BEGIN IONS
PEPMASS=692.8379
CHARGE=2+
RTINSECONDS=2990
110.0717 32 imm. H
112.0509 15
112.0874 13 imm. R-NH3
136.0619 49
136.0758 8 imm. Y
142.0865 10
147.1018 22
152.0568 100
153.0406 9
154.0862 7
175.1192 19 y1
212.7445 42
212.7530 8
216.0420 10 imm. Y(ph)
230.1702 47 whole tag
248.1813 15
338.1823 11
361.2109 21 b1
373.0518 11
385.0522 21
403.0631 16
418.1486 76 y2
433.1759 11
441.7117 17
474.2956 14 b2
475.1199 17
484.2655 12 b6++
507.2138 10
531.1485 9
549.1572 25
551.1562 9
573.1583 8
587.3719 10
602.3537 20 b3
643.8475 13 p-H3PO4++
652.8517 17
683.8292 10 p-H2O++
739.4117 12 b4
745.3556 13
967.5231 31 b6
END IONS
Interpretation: (+229.16)-MLQHIDY(+79.97)R, probability 0.99
Monoisotopic mass: 1383.6573 Da
Error: +2.8 ppm
Bonds covered: 6 of 7
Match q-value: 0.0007
Measured neutral mass: 1383.661 Da
Order not fixed by the main ion series: I5-D6

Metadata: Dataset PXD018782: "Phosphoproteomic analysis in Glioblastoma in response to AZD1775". Species of origin: Homo sapiens. Sample conditions: strain: patient-derived xenograft line GBM22; material: glioblastoma xenograft tumour tissue; health: glioblastoma; method: TMT6plex labelling. Digestion was done with trypsin. Fragmentation mode: HCD.